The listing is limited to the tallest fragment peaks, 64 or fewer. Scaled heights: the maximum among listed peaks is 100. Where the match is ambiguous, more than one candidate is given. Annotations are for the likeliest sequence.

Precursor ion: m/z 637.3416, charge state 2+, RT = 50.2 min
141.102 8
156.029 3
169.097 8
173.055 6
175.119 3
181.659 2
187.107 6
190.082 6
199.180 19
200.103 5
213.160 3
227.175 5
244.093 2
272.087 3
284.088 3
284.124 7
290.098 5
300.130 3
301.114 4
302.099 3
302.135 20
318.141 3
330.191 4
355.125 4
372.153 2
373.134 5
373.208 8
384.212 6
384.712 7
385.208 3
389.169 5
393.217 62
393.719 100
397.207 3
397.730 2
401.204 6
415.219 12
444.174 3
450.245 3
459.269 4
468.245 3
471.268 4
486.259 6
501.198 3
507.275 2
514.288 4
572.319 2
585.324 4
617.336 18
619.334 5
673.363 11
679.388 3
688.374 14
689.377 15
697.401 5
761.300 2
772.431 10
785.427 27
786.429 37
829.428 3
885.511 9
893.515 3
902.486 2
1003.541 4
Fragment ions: 175.12 y1 +R; 471.27 y4 +PAQ; 572.32 y5 +T; 673.36 y6 +T; 772.43 y7 +V; 885.51 y8 +L; 290.10 b3 +SSD; 389.17 b4 +V; 272.09 b3-H2O
Hits: {"SSDVLVTTPAQR": "probable"}
Theoretical neutral mass: 1272.6674 Da
Explained intensity: 9%
Bonds covered: 7 of 11
From protein: Uncharacterized HTH-type transcriptional regulator Rv0767c (Rv0767c, P9WMD7)
Location: 2-13
Protein's organism: Mycobacterium tuberculosis
Observed mass: 1272.669 Da
Residues whose order the peaks leave open: S1-D3, P9-Q11

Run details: The sample derives from Mycobacterium tuberculosis H37Rv. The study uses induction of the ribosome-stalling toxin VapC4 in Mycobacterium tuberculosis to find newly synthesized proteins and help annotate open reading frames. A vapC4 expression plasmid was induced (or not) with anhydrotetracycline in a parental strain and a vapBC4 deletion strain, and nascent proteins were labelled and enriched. The peptides come from proteins digested with trypsin. Instrument: Orbitrap Eclipse.